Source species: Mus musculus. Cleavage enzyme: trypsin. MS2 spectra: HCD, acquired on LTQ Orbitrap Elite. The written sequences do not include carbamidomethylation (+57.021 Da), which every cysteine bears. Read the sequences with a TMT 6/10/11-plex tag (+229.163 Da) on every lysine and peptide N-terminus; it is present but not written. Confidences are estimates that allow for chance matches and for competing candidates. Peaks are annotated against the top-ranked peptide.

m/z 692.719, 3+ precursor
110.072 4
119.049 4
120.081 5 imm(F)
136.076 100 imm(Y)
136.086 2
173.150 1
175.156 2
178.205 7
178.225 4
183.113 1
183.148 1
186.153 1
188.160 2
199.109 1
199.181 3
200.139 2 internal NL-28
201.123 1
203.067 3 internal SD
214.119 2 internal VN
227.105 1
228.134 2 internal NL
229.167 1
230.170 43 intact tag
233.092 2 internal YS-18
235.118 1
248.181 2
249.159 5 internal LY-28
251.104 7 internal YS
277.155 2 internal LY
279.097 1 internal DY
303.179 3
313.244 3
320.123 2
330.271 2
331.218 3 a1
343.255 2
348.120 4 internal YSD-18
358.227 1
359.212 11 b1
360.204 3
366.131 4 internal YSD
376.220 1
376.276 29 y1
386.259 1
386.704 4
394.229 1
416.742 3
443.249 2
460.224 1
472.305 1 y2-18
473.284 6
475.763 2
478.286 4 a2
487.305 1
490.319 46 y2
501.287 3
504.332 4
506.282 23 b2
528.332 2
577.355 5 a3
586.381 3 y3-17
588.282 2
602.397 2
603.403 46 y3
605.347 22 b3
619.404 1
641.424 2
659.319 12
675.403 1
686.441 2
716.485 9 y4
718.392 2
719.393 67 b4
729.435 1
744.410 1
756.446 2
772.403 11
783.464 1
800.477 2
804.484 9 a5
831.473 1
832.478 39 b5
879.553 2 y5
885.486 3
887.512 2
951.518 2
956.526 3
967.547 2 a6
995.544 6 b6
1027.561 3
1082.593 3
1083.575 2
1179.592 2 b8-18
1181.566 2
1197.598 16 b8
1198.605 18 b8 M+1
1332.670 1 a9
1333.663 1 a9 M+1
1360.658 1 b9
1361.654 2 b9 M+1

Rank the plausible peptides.
EFVNLYSDYILNK
Match confidence: 0.99
Close rivals: none found

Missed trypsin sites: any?
The peptide contains none.

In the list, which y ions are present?
y1, y2, y3, y4 and y5.

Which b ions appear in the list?
b1, b2, b3, b4, b5, b6, b8 and b9.

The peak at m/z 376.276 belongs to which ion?
The ion y1 accounts for m/z 376.276: the last residue (K), charge 1+.